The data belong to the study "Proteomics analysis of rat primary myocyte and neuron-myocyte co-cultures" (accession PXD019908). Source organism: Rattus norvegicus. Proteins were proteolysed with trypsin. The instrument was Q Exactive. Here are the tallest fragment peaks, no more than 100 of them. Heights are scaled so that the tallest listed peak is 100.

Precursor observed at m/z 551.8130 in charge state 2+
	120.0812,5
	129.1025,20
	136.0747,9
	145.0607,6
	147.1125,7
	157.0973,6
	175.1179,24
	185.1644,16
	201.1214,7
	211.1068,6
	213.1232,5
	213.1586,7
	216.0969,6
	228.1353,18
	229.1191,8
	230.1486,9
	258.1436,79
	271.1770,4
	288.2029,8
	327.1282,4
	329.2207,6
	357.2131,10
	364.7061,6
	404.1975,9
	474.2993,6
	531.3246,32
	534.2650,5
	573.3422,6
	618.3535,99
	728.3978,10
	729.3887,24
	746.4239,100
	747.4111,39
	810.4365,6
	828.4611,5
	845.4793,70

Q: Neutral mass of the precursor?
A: From (m/z − 1.00728) × 2 we get 1101.611 Da.

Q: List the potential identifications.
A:
- SGIVQSGSVIR | secure, 99%

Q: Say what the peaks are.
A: y7 = 746.4239, y6 = 618.3535, b3 = 258.1436, y8 = 845.4793, y5 = 531.3246, y1 = 175.1179, y7-NH3 = 729.3887, internal VQ = 228.1353, internal IV-CO = 185.1644, b4 = 357.2131, y7-H2O = 728.3978, a3 = 230.1486, y2 = 288.2029, internal IV = 213.1586, internal QS = 216.0969, y4 = 474.2993, b2 = 145.0607, y7-H2O²⁺ = 364.7061, y8-NH3 = 828.4611, y2-NH3 = 271.1770

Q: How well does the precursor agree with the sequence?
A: Compared with the calculated m/z (551.8144), the error amounts to -2.5 ppm.